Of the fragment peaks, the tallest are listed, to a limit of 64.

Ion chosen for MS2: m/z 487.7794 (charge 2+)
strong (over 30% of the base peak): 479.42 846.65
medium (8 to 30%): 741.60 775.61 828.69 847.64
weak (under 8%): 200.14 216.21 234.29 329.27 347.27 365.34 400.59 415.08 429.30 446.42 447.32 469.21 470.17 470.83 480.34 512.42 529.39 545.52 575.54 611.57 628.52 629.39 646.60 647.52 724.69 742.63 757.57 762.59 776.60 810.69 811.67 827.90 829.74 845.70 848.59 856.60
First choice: KAEAEVLSK
Assignment confidence: firm, 99%
Mods: none; Intensity explained: 52%; Bond coverage: 8 of 8; Precursor neutral mass: 973.544 Da; Order not shown by the fragments: none
Annotated peaks: 234.29 [y2]; 347.27 [y3]; 446.42 [y4]; 575.54 [y5]; 646.60 [y6]; 775.61 [y7]; 846.65 [y8]; 529.39 [b5]; 741.60 [b7]; 828.69 [b8]; 757.57 [y7-H2O]; 447.32 [y4 isotope]; 647.52 [y6 isotope]; 742.63 [b7 isotope]; 776.60 [y7 isotope]; 829.74 [b8 isotope]; 847.64 [y8 isotope]

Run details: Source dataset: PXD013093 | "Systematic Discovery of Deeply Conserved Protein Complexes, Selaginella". The sample is from Selaginella moellendorffii. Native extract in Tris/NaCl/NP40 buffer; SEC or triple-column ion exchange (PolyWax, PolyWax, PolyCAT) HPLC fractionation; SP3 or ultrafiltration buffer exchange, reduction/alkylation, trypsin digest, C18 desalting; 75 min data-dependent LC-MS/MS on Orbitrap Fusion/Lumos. The sample: run type: fraction series; material: green tissue; extract: native protein extract, size exclusion chromatography; fraction: SEC fraction 20. Digestion of the proteins employed trypsin. Source instrument: Orbitrap Fusion Lumos. Expect fragment mass errors of up to 0.5 m/z.